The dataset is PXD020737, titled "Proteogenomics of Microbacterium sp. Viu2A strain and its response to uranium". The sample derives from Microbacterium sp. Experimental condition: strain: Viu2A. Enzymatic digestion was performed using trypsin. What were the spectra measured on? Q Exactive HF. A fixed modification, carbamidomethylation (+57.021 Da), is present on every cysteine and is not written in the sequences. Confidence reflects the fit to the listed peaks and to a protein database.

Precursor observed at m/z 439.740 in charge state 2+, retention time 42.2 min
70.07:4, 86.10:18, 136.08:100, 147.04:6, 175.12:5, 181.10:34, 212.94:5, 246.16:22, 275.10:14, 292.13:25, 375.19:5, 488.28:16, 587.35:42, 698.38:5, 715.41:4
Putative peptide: YQVLEAR
Confidence in the match: high, 99%
Modified residues: none
Chemical formula: C39H63N11O12
Theoretical neutral mass: 877.4658 Da
Bond coverage: 6 of 6
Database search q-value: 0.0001
Observed mass: 877.465 Da
Order not shown by the fragments: none
Fragment assignments: 86.10 is L/I immonium | 136.08 is Y immonium | 175.12 is y1 | 246.16 is y2 | 275.10 is b2-NH3 | 292.13 is b2 | 375.19 is y3 | 488.28 is y4 | 587.35 is y5 | 698.38 is y6-NH3 | 715.41 is y6